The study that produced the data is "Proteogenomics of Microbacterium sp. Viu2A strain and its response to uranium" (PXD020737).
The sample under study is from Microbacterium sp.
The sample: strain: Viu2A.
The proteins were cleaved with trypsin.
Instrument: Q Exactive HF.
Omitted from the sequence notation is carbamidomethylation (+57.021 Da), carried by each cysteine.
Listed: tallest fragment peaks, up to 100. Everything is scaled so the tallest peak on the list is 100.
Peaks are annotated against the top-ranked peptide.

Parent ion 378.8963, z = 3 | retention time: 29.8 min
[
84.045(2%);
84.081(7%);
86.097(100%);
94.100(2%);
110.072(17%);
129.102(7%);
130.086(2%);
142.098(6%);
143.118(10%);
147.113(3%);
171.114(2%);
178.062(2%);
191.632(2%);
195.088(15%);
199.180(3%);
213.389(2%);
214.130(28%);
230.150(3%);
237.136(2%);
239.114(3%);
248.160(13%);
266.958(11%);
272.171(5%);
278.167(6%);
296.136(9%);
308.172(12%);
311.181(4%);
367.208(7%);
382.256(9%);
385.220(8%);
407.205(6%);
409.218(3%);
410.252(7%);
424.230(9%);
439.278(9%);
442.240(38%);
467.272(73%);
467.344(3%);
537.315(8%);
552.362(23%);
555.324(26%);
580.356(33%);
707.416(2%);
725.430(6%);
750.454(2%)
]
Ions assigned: 86.10 -> imm. L/I, 467.27 -> b5, 442.24 -> y4, 580.36 -> b6, 214.13 -> b2, 555.32 -> y5, 552.36 -> a6, 110.07 -> imm. H, 195.09 -> int GH, 248.16 -> y2, 308.17 -> int IGH, 143.12 -> int GL-CO, 296.14 -> int GHT, 439.28 -> a5, 382.26 -> a4, 424.23 -> y4-H2O, 537.32 -> y5-H2O, 385.22 -> y3, 367.21 -> y3-H2O, 84.08 -> imm. K-NH3, 129.10 -> y1-H2O, 410.25 -> b4, 725.43 -> y7, 278.17 -> y5^2+, 311.18 -> b3, 239.11 -> int HT, 230.15 -> y2-H2O, 147.11 -> y1, 409.22 -> int IGHT, 171.11 -> int GL, 130.09 -> y1-NH3, 707.42 -> y7-H2O
Top hit: RGPVGLIGHTK (0.99)
PTMs: none | Elemental formula: C50H87N17O13 | Precursor mass error: +0.1 ppm | Backbone bonds with an ion: 9 of 10 | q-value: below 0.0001 | Measured neutral mass: 1133.667 Da